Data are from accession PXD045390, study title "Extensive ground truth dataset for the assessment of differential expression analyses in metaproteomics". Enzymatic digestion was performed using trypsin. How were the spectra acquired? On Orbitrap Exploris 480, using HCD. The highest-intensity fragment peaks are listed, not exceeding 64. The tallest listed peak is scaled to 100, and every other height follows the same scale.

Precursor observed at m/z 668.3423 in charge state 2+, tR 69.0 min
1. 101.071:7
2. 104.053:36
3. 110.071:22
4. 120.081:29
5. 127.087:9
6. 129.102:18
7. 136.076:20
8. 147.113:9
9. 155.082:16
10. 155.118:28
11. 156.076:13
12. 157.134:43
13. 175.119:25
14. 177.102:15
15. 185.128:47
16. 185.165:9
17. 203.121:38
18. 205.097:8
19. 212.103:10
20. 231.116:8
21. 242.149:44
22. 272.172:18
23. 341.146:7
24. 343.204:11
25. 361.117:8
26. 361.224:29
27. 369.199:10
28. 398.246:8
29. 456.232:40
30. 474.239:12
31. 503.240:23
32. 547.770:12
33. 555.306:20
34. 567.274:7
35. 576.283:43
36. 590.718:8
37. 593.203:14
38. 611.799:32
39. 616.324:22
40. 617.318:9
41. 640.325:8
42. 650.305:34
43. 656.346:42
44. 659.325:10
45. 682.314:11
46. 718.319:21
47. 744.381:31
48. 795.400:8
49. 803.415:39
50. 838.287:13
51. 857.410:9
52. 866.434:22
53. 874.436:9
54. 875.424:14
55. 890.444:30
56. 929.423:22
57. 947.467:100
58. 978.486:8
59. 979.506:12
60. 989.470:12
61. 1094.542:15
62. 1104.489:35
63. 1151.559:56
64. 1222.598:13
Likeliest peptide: LAGFGSFTVSH[Carbamidomethyl]R, probability 90%
Molecular formula: C60H90N18O17 | Monoisotopic mass: 1334.6731 Da | Intensity explained: 50% | Bonds covered: 10 of 11 | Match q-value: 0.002 | Observed mass: 1334.670 Da | Residues the ladder does not order: T8-V9
Ion assignments: 110.071 [immonium H]; 120.081 [immonium F]; 157.134 [a2]; 175.119 [y1]; 177.102 [int GF-CO]; 185.128 [b2]; 205.097 [int GF]; 242.149 [b3]; 369.199 [y2]; 456.232 [y3]; 474.239 [y8 2+]; 547.770 [y9 2+]; 567.274 [y10-H2O 2+]; 576.283 [y10 2+]; 611.799 [y11 2+]; 656.346 [y5]; 803.415 [y6]; 890.444 [y7]; 947.467 [y8]; 1094.542 [y9]; 1151.559 [y10]; 1222.598 [y11]